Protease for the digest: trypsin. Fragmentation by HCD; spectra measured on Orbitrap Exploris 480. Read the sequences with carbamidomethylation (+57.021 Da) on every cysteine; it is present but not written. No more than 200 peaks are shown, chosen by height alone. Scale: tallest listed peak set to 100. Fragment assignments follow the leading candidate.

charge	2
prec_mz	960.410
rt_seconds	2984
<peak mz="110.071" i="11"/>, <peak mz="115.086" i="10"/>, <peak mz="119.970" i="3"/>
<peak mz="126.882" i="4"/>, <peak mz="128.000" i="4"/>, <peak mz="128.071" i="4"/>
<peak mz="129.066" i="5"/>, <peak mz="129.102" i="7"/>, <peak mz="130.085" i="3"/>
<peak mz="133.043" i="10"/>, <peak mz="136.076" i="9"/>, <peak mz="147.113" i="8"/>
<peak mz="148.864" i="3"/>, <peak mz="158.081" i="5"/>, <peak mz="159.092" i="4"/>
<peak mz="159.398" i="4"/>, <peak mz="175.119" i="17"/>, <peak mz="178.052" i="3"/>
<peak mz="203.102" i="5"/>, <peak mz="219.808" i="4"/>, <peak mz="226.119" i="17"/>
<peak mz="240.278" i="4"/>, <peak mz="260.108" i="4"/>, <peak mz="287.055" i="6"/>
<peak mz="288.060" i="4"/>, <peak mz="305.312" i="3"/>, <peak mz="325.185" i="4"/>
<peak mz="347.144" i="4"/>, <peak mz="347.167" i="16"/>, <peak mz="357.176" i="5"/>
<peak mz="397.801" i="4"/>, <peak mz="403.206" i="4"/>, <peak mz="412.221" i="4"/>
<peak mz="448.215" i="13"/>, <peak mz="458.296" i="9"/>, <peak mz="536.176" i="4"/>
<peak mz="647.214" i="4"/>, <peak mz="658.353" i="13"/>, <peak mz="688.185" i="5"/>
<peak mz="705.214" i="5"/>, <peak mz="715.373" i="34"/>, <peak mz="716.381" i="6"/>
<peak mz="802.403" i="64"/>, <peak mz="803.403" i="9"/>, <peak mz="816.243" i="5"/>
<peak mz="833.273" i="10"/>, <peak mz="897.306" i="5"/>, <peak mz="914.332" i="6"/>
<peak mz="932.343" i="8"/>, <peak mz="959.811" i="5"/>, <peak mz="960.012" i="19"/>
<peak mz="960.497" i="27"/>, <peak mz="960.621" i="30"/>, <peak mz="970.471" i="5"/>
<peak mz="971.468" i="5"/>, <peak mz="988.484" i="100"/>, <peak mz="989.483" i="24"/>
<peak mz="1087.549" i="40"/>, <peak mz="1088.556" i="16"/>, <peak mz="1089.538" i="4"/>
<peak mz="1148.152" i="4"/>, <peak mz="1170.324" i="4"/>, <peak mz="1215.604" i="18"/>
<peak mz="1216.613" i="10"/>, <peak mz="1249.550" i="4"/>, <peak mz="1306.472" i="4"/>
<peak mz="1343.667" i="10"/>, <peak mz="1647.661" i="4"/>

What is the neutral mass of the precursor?
It is 1918.805 Da, since (m/z − 1.00728) × 2 gives that value.

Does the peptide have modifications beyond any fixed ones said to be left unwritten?
None.

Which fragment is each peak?
133.04 = imm C(cam), 159.09 = imm W, 175.12 = y1, 347.17 = y3, 448.22 = y4, 658.35 = y6, 688.19 = b6-NH3, 705.21 = b6, 715.37 = y7, 716.38 = y7 iso1, 802.40 = y8, 803.40 = y8 iso1, 816.24 = b7-NH3, 833.27 = b7, 914.33 = b8-H2O, 932.34 = b8, 970.47 = y9-H2O, 971.47 = y9-H2O iso1, 988.48 = y9, 989.48 = y9 iso1, 1087.55 = y10, 1088.56 = y10 iso1, 1215.60 = y11, 1216.61 = y11 iso1, 1343.67 = y12

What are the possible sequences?
GEDDCQQVWSGPLTGDR
Reliability: 99%